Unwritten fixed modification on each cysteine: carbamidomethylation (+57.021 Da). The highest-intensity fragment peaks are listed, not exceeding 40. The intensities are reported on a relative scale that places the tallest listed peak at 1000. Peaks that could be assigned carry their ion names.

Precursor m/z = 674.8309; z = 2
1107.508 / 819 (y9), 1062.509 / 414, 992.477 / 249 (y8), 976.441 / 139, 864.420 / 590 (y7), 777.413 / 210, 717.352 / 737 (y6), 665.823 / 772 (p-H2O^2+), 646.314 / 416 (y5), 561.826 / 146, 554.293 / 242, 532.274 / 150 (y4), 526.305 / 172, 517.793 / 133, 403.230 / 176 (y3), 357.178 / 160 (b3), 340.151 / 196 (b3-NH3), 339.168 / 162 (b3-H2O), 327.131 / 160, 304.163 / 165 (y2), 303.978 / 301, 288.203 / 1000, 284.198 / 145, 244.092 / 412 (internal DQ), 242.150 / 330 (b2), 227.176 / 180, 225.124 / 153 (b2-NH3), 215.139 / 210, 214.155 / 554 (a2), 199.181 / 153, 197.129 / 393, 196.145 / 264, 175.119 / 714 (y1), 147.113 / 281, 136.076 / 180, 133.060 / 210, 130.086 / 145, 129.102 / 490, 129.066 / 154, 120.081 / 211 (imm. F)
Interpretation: QIDQFANEVER
Est. probability: 99%
Modifications: none; Formula: C57H89N17O21; Bonds covered: 9 of 10; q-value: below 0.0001; Species: Homo sapiens; Precursor neutral mass: 1347.647 Da; Order not shown by the fragments: Q1-I2

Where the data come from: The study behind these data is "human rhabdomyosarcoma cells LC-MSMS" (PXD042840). The material is from Homo sapiens. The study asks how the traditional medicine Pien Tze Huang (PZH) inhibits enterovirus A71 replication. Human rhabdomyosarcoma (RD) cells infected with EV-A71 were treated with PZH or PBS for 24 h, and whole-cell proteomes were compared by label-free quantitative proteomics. Sample conditions: strain: RD cell line; EV-A71 strain H; material: cells; medium: DMEM with 2% FBS; treatment: EV-A71 infection + vehicle (PBS); dose: MOI 0.01; time: 24 h. The sample was digested using trypsin. For these measurements the instrument was Q Exactive HF and fragmentation was done by HCD.